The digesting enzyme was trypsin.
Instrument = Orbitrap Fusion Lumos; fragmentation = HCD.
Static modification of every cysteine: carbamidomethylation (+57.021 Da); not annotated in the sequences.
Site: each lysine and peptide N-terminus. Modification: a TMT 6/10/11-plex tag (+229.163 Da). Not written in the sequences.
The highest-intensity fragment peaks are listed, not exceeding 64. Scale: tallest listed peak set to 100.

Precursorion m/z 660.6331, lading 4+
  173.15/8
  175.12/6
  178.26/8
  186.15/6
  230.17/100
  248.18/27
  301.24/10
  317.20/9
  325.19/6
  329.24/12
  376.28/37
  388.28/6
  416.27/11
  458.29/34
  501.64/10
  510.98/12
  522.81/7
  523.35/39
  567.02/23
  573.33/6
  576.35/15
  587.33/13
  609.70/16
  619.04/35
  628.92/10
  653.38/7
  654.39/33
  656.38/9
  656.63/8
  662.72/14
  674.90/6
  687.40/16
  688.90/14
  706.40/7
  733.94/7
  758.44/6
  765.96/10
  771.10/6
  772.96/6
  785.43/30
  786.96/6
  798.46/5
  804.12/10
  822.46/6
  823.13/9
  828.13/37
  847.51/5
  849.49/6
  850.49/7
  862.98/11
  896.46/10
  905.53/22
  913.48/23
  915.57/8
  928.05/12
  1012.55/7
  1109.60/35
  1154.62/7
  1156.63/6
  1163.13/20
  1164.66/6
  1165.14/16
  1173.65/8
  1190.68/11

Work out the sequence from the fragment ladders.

The precursor has m/z 660.6331 and charge 4+, which gives a neutral mass of 2638.503 Da.

From a start of water plus a proton (19.018), the y ions read from the C-terminal end:
y1 376.28: +357.26 = K(+229.16)
y2 523.35: +147.07 = F
y3 654.39: +131.04 = M
y4 785.43: +131.04 = M
y5 913.48: +128.05 = Q
y6 1012.55: +99.07 = V
y7 1109.60: +97.05 = P
MH+ - last y ion: 1529.91 = a gap (residues unknown)

The b series goes from the N-terminus, and its starting value is a proton (1.007):
b1 329.24: +328.23 = V with the terminal +229.16
b 915.57: +586.33 = a gap (residues unknown)
b 1173.65: +258.08 = a mass that would fit E + E

Joining the ladders at b 1173.65 and y 1109.60: 357.27 = K(+229.16)

These singly charged ions give only part of the sequence: V{586.33}{258.08}KPVQMMFK.

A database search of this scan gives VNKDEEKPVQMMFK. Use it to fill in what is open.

586.33 Da is NK(tmt)D, whose residues add up to 586.328.
258.08 Da is EE, whose residues add up to 258.085.
The whole peptide comes to 2638.500 Da, against 2638.503 measured.

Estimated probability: 99%
Peak assignments: 376.28 (y1+), 523.35 (y2+), 654.39 (y3+), 785.43 (y4+), 913.48 (y5+), 1012.55 (y6+), 1109.60 (y7+), 733.94 (y8++), 798.46 (y9++), 862.98 (y10++), 771.10 (y13+++), 329.24 (b1+), 915.57 (b4+), 458.29 (b4++), 522.81 (b5++), 1173.65 (b6+), 587.33 (b6++), 765.96 (b7++), 510.98 (b7+++), 576.35 (b9+++), 928.05 (b10++), 619.04 (b10+++), 662.72 (b11+++), 706.40 (b12+++), 896.46 (y5-NH3+), 1156.63 (b6-NH3+), 301.24 (a1+), 656.38 (p-NH3++++), 325.19 (internal PVQ), 230.17 (cleaved tag), 656.63 (p-NH3++++ isotope)